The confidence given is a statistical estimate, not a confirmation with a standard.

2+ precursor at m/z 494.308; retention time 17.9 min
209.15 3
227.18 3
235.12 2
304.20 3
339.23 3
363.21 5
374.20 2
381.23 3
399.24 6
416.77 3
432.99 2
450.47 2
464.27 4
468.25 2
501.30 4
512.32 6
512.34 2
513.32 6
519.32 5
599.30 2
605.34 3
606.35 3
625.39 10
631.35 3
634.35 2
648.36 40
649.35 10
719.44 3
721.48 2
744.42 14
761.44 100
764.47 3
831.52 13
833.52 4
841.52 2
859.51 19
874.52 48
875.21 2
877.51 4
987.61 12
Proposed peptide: unknown
Precursor neutral mass: 986.601 Da

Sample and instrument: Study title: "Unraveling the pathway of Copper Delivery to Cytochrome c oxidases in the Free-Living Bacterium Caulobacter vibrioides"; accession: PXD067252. The specimen is from Caulobacter vibrioides NA1000. Sample details: strain: NA1000; material: whole cells. Protein cleavage by trypsin. Recorded on timsTOF Pro.